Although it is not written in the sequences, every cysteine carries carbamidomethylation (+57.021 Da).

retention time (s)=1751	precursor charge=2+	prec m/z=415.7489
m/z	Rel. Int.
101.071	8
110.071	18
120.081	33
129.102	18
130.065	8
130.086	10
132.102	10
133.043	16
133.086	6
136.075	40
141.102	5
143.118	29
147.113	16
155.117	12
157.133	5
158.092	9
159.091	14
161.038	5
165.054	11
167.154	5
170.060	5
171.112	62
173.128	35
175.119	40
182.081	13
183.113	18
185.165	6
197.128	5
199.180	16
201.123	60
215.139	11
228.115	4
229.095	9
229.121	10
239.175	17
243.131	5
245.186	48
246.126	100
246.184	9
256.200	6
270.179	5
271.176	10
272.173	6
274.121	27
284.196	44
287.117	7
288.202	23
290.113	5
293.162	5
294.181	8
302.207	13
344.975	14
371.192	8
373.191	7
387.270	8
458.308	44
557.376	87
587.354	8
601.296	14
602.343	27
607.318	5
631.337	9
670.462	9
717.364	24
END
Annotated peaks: 175.12 = y1, 288.20 = y2, 387.27 = y3, 458.31 = y4, 557.38 = y5, 670.46 = y6, 274.12 = b2, 373.19 = b3, 158.09 = y1-NH3, 271.18 = y2-NH3, 133.04 = a1, 246.13 = a2, 270.18 = internal VAV, 284.20 = internal LVA
Suggested sequence: CLVAVLR
Conf.: very strong, 99%
Modifications: only the fixed ones
Calculated monoisotopic mass: 829.4844 Da
Precursor error: -1.4 ppm
Bond coverage: 6 of 6
Precursor neutral mass: 829.483 Da
Residues whose order the peaks leave open: none

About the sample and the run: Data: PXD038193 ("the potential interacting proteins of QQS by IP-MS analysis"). The sample originates from Arabidopsis thaliana. Proteolysis was carried out with trypsin. Instrument: LTQ, HCD.